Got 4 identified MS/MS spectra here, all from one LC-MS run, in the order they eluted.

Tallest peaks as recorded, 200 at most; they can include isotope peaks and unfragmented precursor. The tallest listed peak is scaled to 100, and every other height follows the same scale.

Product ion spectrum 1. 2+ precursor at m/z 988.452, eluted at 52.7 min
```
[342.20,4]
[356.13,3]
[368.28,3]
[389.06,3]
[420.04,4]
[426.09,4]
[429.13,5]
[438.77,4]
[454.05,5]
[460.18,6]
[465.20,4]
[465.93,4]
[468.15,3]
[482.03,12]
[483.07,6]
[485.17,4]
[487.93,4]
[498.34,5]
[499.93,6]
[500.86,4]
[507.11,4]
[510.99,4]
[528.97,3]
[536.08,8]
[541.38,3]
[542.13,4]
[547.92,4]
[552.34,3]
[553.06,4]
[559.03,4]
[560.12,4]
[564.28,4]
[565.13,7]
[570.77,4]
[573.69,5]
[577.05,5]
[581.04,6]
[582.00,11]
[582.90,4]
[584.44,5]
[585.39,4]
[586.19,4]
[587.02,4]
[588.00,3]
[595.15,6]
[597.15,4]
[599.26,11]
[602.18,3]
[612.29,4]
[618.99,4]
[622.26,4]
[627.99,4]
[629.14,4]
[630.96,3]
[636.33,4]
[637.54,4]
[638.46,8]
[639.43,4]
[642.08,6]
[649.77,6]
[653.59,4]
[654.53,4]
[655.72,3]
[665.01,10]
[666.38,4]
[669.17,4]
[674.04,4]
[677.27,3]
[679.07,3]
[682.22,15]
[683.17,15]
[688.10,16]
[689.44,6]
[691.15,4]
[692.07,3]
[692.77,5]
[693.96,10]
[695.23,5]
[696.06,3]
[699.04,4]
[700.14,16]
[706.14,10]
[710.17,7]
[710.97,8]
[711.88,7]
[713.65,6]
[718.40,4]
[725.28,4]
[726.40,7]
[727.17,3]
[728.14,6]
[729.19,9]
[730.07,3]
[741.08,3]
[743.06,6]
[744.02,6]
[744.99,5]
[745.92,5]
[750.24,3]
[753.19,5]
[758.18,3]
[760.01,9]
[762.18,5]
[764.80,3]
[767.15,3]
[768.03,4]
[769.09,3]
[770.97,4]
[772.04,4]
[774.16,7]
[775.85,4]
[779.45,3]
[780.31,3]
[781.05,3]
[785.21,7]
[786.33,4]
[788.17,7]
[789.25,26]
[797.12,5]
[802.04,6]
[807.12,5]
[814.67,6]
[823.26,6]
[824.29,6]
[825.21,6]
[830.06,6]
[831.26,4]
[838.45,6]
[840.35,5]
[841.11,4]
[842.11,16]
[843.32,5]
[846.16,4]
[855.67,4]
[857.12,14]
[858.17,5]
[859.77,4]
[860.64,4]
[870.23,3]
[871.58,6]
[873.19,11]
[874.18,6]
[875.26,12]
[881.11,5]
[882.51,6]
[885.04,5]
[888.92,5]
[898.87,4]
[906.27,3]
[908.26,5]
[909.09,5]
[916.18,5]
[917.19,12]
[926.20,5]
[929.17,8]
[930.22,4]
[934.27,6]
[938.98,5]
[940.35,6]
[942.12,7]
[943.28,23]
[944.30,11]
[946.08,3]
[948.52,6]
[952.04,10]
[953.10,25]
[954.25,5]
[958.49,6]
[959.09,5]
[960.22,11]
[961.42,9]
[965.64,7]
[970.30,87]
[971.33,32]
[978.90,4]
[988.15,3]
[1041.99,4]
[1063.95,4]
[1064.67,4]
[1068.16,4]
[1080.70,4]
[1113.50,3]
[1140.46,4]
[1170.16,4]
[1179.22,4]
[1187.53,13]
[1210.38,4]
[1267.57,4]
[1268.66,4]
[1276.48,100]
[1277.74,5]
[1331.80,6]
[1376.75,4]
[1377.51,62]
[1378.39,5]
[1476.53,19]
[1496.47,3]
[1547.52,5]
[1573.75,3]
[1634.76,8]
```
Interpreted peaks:
y7 789.25
y8 917.19
y11 1276.48
y12 1377.51
y13 1476.53
y15 1634.76
b3 342.20
b4 429.13
b6 599.26
b7 700.14
b11 1187.53
b5-H2O 482.03
b7-H2O 682.22
b7-NH3 683.17
b8-NH3 780.31
b12-NH3 1267.57
b12-NH3 M+1 1268.66
y12 M+1 1378.39
Hits:
1. NNISAVTPDFQPDEESGR	secure
Molecular formula: C82H126N24O33; Matched intensity: 23%

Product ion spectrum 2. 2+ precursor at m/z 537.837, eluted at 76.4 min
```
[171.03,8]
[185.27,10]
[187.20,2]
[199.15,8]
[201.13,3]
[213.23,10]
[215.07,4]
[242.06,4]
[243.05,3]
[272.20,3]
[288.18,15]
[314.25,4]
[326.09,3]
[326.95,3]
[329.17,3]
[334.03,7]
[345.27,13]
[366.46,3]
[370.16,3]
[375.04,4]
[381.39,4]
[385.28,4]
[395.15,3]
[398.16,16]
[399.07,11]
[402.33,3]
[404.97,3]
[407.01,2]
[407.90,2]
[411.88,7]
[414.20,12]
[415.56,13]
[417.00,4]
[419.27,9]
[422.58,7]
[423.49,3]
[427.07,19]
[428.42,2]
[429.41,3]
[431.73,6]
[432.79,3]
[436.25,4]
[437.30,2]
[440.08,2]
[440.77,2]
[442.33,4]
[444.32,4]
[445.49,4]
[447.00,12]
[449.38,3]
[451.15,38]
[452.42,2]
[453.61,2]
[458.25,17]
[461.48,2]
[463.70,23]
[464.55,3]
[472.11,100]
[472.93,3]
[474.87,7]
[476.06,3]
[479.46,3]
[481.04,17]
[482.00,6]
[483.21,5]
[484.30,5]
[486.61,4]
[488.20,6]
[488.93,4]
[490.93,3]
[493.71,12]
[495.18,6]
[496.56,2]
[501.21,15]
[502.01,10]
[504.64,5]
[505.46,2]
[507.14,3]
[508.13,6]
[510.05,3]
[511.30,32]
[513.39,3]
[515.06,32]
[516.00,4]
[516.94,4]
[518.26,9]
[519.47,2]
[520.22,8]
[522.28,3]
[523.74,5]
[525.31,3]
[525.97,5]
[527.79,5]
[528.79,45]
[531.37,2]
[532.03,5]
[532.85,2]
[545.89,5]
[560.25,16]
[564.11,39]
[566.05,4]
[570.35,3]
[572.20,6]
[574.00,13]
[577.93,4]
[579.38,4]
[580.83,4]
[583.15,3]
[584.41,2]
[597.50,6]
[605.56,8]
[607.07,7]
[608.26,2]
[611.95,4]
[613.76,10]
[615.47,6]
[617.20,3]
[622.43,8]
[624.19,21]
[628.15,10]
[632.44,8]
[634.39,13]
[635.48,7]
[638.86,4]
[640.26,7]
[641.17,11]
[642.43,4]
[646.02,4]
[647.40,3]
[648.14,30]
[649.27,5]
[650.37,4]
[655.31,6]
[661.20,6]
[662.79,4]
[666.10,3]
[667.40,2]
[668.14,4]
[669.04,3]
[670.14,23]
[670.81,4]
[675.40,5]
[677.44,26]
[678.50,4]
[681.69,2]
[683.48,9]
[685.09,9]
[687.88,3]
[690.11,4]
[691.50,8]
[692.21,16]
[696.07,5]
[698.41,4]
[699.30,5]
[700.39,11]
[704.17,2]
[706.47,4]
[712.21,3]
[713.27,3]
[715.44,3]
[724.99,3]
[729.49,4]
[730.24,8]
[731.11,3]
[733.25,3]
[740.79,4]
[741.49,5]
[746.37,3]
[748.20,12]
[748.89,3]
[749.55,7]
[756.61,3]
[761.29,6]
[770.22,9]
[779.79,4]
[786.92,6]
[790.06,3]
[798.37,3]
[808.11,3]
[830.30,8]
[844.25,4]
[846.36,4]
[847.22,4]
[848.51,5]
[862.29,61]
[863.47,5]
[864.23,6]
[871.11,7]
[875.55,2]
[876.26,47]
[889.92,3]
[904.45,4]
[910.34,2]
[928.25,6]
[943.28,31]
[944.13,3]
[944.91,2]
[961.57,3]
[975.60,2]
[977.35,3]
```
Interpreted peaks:
y2 288.18
y3 451.15
y4 564.11
y5 677.44
y6 748.20
y7 862.29
b2 213.23
b4 398.16
b5 511.30
b6 624.19
b8 943.28
b8(2+) 472.11
parent-H2O(2+) 528.79
y5 M+1 678.50
y7 M+1 863.47
b8 M+1 944.13
Hits:
1. IVNALLYRI	secure
Molecular formula: C51H87N13O12; Matched intensity: 30%

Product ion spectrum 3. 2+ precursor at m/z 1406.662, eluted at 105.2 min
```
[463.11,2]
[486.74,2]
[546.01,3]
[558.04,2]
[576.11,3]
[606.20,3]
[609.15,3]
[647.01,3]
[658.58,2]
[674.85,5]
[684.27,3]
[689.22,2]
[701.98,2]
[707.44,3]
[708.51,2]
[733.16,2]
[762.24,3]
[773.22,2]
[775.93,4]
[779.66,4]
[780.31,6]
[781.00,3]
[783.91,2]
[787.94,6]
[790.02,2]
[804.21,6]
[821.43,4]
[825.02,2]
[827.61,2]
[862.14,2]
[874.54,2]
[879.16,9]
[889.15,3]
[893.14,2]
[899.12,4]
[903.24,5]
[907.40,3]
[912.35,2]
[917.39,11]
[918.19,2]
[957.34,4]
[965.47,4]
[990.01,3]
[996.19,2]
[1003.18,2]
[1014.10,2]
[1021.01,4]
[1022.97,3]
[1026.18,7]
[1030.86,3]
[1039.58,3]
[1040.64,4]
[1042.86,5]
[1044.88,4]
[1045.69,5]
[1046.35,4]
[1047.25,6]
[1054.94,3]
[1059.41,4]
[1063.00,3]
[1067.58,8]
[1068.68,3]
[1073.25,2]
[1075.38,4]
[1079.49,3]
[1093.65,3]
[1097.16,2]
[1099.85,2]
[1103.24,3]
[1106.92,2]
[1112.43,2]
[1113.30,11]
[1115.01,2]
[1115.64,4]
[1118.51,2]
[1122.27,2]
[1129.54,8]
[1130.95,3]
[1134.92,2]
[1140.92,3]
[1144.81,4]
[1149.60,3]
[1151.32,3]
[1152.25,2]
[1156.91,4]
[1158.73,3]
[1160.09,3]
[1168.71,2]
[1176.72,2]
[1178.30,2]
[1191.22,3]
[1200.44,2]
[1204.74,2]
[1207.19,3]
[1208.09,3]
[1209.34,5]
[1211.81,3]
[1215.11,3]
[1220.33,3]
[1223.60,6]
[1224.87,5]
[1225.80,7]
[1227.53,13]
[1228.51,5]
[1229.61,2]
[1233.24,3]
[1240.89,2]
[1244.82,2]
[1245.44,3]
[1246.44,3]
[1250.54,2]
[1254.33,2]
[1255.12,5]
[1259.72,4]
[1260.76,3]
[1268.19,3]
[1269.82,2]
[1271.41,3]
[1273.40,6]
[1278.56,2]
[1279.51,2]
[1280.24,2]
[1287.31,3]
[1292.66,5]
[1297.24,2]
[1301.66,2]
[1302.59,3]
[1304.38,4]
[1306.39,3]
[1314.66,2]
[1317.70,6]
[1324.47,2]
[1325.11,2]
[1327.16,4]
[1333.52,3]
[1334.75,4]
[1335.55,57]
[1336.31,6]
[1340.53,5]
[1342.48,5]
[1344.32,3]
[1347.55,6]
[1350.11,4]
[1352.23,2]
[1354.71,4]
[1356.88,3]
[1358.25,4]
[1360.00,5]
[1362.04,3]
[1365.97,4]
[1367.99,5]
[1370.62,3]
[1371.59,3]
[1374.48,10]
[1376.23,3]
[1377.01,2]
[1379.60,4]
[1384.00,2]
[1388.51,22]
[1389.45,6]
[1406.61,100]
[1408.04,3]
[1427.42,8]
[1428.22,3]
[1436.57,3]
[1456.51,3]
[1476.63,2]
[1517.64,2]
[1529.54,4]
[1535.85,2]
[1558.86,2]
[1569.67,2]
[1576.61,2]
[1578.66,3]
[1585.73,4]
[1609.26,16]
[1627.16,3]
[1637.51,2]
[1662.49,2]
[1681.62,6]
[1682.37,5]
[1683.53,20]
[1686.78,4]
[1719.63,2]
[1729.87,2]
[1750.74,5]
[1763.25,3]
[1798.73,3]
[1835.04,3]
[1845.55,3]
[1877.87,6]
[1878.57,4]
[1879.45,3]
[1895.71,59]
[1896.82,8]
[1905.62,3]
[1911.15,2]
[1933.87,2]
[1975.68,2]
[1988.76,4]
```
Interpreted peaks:
y5 606.20
y7 780.31
y8 879.16
y9 1026.18
y10 1113.30
y11 1227.53
y12 1340.53
y13 1427.42
y15 1569.67
y16 1683.53
y17 1798.73
y18 1895.71
b5 576.11
b6 689.22
b8 917.39
b10 1129.54
b15 1585.73
b18 1933.87
b5-H2O 558.04
b16-H2O 1681.62
b8 M+1 918.19
y11 M+1 1228.51
y13 M+1 1428.22
y18 M+1 1896.82
Hits:
1. LPSDYLVEPDNAASLNSFVSSTQDSR	secure
Molecular formula: C120H186N32O46; Matched intensity: 21%

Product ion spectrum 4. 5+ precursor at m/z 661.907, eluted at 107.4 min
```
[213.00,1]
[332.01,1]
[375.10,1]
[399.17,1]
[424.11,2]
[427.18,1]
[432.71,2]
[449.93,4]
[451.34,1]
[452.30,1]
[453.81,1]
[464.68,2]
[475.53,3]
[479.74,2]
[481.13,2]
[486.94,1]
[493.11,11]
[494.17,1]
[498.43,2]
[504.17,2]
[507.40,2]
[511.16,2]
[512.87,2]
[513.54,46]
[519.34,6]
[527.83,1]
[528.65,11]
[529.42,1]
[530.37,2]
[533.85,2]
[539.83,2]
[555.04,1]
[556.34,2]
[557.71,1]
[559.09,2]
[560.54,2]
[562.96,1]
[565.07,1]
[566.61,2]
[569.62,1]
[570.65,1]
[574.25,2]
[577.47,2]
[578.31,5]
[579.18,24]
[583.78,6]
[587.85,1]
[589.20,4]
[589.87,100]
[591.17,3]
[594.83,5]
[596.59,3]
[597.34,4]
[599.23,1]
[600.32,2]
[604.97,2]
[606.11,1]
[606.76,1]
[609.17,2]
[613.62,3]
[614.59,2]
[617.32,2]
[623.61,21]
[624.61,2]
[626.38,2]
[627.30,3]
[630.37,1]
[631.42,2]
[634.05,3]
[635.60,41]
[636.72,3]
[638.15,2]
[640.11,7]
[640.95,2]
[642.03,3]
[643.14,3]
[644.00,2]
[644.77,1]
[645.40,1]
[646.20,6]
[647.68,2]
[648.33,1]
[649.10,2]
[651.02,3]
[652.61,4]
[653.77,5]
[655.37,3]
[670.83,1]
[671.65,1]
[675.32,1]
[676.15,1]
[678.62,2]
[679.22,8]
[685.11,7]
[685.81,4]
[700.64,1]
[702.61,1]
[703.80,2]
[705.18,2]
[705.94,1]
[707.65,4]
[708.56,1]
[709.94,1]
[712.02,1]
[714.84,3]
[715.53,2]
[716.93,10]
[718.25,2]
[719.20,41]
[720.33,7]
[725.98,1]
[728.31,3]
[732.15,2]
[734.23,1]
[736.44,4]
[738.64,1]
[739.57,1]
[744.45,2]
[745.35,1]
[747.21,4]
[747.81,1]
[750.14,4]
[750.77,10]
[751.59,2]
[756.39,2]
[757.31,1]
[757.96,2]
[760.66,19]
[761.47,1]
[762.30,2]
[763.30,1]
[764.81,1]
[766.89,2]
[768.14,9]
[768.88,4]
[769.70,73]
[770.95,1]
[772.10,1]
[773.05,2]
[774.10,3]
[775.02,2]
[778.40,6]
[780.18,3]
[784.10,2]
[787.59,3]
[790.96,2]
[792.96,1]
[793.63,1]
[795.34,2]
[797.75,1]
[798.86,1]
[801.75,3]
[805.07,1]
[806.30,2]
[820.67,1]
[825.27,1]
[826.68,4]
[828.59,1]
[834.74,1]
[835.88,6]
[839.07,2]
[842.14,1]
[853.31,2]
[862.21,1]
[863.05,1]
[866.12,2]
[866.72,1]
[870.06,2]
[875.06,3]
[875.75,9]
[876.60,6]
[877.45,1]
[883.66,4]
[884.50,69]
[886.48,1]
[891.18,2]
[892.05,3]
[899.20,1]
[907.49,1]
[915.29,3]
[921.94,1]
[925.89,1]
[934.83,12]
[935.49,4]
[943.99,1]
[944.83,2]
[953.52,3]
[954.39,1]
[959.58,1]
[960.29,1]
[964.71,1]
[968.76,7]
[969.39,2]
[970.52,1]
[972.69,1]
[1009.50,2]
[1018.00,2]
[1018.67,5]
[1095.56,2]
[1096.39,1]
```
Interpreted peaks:
y8(2+) 493.11
y9(2+) 528.65
y10(2+) 579.18
y15(2+) 884.50
y15(3+) 589.87
y16(2+) 934.83
y16(3+) 623.61
b13(2+) 719.20
b14(2+) 769.70
b14(3+) 513.54
b20(3+) 750.77
Hits:
1. DGSFHHTC(+125.05)GGSLITPDWVLTAGHC(+125.05)ISTSR	secure
Molecular formula: C143H213N41O46S2; Matched intensity: 46%

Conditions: Proteins were digested with trypsin. MS2 spectra: CID, acquired on Orbitrap Fusion Lumos. The fragment scans are low resolution (about ±0.5 m/z).